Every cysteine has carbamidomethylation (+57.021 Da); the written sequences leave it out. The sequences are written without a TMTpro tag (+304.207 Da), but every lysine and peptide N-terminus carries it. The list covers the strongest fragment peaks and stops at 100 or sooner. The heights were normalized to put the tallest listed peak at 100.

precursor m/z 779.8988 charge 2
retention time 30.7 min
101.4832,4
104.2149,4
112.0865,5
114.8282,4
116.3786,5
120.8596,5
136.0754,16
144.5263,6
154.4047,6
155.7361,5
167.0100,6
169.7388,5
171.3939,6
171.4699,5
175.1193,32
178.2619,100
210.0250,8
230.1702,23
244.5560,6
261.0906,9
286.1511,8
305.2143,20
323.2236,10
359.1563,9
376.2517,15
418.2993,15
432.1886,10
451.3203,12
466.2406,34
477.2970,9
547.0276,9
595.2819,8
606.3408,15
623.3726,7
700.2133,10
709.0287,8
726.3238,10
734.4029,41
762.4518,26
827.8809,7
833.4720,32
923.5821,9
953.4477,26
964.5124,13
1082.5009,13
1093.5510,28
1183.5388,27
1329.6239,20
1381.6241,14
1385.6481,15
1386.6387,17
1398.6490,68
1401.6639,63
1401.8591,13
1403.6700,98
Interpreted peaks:
112.0865 immonium R-NH3
136.0754 immonium Y
175.1193 y1
286.1511 y2-NH3
305.2143 whole tag
359.1563 int. TEQ
376.2517 b1
466.2406 y3
477.2970 b2
595.2819 y4
606.3408 b3
726.3238 y5
734.4029 b4
833.4720 b5
953.4477 y7
964.5124 b6
1082.5009 y8
1093.5510 b7
1183.5388 y9
Sequence: ATEQVMEYQR
ID confidence: near certain
Other candidates: none in contention
PTMs: only the fixed ones; Calculated mass: 1557.7782 Da; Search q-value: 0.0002; Measured neutral mass: 1557.783 Da; Residues whose order the peaks leave open: Y8-Q9

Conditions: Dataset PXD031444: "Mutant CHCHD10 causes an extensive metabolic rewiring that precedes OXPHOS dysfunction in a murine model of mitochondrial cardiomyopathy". The sample comes from Mus musculus. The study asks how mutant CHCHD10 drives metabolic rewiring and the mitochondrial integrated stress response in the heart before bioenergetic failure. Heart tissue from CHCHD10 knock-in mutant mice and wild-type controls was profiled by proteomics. The sample: material: heart. Protease used: trypsin. The fragmentation method was HCD, and the measurements were made on Orbitrap Fusion Lumos.